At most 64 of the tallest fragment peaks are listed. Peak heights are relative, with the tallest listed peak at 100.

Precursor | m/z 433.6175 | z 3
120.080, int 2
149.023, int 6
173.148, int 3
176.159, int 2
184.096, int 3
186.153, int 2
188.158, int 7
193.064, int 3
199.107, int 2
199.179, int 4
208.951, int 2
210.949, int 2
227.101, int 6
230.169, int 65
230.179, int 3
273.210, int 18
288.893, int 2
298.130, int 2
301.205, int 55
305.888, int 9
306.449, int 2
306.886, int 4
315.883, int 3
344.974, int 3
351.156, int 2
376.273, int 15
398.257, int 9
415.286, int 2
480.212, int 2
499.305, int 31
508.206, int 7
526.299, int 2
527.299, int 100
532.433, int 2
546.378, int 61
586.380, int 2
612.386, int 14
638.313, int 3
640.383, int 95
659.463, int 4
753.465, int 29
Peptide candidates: {"[TMT6plex]-APEIIIGK[TMT6plex]": "very likely"}
Modified residues: a TMT 6/10/11-plex tag on the N-terminus and a TMT 6/10/11-plex tag on K8 | Calculated monoisotopic mass: 1297.8375 Da | Precursor error: -5.3 ppm | Order not shown by the fragments: I6-G7
Ion assignments: 527.299 = b3 | 640.383 = b4 | 230.169 = tag ion | 546.378 = y3 | 301.205 = b1 | 499.305 = a3 | 753.465 = b5 | 273.210 = a1 | 376.273 = y1 | 612.386 = a4 | 398.257 = b2 | 227.101 = int. PE | 659.463 = y4 | 199.107 = int. PE-CO | 415.286 = y2-H2O

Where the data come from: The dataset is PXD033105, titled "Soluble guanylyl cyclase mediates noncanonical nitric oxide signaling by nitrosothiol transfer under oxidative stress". Species listed for the study: Mus musculus and Rattus norvegicus. Digestion was done with trypsin. The data come from Q Exactive HF.